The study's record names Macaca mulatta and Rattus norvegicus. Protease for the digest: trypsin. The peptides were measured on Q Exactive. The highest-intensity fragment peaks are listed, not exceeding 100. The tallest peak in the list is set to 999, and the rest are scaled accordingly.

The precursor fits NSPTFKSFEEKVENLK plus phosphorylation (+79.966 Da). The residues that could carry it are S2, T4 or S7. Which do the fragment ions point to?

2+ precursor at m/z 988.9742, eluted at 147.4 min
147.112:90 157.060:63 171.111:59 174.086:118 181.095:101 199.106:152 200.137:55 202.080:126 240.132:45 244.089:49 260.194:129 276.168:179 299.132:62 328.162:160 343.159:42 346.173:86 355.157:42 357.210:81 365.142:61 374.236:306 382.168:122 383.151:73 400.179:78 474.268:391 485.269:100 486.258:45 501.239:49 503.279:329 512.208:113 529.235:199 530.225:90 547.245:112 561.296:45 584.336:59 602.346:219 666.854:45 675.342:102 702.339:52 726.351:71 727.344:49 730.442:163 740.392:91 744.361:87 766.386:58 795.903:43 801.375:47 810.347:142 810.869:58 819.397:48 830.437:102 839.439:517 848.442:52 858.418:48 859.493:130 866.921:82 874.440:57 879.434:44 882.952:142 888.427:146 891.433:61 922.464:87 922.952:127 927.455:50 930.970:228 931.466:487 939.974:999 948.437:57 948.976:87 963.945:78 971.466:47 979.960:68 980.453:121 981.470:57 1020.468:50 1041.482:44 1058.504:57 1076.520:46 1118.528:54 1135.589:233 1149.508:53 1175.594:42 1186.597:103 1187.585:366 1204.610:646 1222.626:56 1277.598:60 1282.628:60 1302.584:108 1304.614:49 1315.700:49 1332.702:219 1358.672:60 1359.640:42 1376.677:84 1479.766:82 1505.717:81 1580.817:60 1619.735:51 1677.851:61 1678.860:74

S7 bears the modification, and the peptide is NSPTFKS[+79.9663]FEEKVENLK. Placement on S7 fits b5 at 547.245, b6 at 675.342 and y10 at 1302.584; placement on T4 does not. Placement on S7 fits b2 at 202.080, b5 at 547.245 and y14²⁺ at 888.427; placement on S2 does not.

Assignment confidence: almost certain
Fragment assignments: 147.112 (y1); 171.111 (int PT-CO); 174.086 (a2); 181.095 (int PT-H2O); 199.106 (int PT); 202.080 (b2); 244.089 (int EN); 260.194 (y2); 276.168 (int FK); 299.132 (b3); 328.162 (int PTF-H2O); 343.159 (int VEN); 346.173 (int PTF); 357.210 (y3-NH3); 374.236 (y3); 382.168 (b4-H2O); 383.151 (b4-NH3); 400.179 (b4); 474.268 (int PTFK); 485.269 (y4-H2O); 503.279 (y4); 529.235 (b5-H2O); 530.225 (b5-NH3); 547.245 (b5); 584.336 (y5-H2O); 602.346 (y5); 666.854 (y11-H3PO4²⁺); 675.342 (b6); 730.442 (y6); 740.392 (y12-H3PO4²⁺); 744.361 (b7-H3PO4); 839.439 (y14-H3PO4²⁺); 866.921 (b15-H3PO4²⁺); 882.952 (y15-H3PO4²⁺); 888.427 (y14²⁺); 891.433 (b8-H3PO4); 939.974 (precursor-H3PO4²⁺); 979.960 (precursor-H2O²⁺); 980.453 (precursor-NH3²⁺); 1020.468 (b9-H3PO4); 1135.589 (y9); 1149.508 (b10-H3PO4); 1204.610 (y10-H3PO4); 1277.598 (b11-H3PO4); 1302.584 (y10); 1332.702 (y11-H3PO4); 1376.677 (b12-H3PO4); 1479.766 (y12-H3PO4); 1505.717 (b13-H3PO4); 1580.817 (y13-H3PO4)